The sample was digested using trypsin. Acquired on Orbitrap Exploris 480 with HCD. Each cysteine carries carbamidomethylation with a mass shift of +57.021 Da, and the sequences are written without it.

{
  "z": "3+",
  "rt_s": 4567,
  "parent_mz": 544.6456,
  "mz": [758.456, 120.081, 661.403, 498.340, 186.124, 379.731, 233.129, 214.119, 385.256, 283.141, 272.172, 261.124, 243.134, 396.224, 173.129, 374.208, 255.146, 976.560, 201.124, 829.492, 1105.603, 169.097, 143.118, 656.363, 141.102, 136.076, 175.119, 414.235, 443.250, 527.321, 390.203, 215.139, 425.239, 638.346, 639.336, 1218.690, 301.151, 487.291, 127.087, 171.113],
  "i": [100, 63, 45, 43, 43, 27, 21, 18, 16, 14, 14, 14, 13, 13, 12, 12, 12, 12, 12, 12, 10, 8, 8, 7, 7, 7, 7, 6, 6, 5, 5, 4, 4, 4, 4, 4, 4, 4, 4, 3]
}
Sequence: NVSIIEFAPYLLPR
Estimated confidence: almost certain
Mods: none
Monoisotopic mass: 1630.9083 Da
Share of listed intensity explained: 97%
Bond coverage: 12 of 13
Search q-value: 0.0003
Neutral mass: 1630.915 Da
Matched peaks: y6 (758.456), imm F (120.081), y5 (661.403), y4 (498.340), a2 (186.124), y6²⁺ (379.731), PY-CO internal (233.129), b2 (214.119), y3 (385.256), b3-H2O (283.141), y2 (272.172), PY internal (261.124), IE internal (243.134), b4-H2O (396.224), SI-CO internal (173.129), PYL internal (374.208), y2-NH3 (255.146), y8 (976.560), SI internal (201.124), y7 (829.492), y9 (1105.603), AP internal (169.097), b6 (656.363), AP-CO internal (141.102), imm Y (136.076), y1 (175.119), b4 (414.235), SIIE internal (443.250), b5 (527.321), IEF internal (390.203), IE-CO internal (215.139), b6-H2O (638.346), b6-NH3 (639.336), y10 (1218.690), b3 (301.151), PYLL internal (487.291)